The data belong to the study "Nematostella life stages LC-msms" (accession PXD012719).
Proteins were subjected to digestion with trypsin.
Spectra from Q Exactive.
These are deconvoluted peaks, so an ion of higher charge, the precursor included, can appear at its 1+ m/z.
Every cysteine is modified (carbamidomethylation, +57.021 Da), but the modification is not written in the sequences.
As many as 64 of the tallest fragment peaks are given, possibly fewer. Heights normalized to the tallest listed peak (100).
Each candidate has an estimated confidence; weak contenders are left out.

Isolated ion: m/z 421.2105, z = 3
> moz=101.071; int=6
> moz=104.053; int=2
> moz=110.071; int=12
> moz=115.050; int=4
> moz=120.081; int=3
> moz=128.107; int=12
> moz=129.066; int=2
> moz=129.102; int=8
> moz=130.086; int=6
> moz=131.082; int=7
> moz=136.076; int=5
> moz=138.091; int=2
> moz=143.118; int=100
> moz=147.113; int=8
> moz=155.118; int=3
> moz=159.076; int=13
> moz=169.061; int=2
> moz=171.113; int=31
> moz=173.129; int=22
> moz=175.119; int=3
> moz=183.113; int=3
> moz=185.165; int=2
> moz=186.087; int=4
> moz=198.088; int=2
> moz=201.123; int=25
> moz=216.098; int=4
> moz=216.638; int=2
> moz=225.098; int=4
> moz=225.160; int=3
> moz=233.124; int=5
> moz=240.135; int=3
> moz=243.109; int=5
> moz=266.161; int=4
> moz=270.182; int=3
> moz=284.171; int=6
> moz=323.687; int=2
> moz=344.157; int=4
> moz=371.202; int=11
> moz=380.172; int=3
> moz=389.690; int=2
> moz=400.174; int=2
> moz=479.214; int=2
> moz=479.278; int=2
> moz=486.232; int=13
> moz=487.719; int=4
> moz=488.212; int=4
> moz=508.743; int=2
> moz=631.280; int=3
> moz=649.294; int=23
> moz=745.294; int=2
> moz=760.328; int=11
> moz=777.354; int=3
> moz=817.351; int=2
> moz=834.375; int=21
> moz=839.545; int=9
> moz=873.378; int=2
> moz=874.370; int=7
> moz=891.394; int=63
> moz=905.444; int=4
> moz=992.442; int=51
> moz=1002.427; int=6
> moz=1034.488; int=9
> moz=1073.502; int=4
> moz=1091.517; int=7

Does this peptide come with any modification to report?
The answer is no.

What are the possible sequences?
GLVTGGQYDSHK
How sure: 99%
Close rivals: none found

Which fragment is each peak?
[(101.071, "immonium Q"), (110.071, "immonium H"), (115.050, "GG internal"), (129.102, "y1-H2O"), (130.086, "y1-NH3"), (131.082, "TG-CO internal"), (136.076, "immonium Y"), (143.118, "a2"), (147.113, "y1"), (159.076, "TG internal"), (171.113, "b2"), (173.129, "VT-CO internal"), (183.113, "VT-H2O internal"), (186.087, "GQ internal"), (198.088, "TGG-H2O internal"), (201.123, "VT internal"), (216.098, "TGG internal"), (225.098, "SH internal"), (243.109, "GGQ internal"), (266.161, "y2-H2O"), (270.182, "b3"), (284.171, "y2"), (344.157, "TGGQ internal"), (371.202, "y3"), (380.172, "y6-H2O^2"), (486.232, "y4"), (487.719, "y9-H2O^2"), (488.212, "y9-NH3^2"), (631.280, "y5-H2O"), (649.294, "y5"), (760.328, "y6-NH3"), (777.354, "y6"), (817.351, "y7-NH3"), (834.375, "y7"), (873.378, "y8-H2O"), (874.370, "y8-NH3"), (891.394, "y8"), (992.442, "y9"), (1073.502, "y10-H2O"), (1091.517, "y10")]

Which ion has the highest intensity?
What appears at m/z 143.118 is a2, namely the first 2 residues (GL), charge 1+, minus CO.

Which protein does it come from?
Peptidase C1A papain C-terminal domain-containing protein (NEMVEDRAFT_v1g191860, A7SNX0), residues 89 to 100.

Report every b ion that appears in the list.
b2 and b3.

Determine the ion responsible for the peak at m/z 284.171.
The ion observed at m/z 284.171 is y2. It represents the last 2 residues (HK), charge 1+.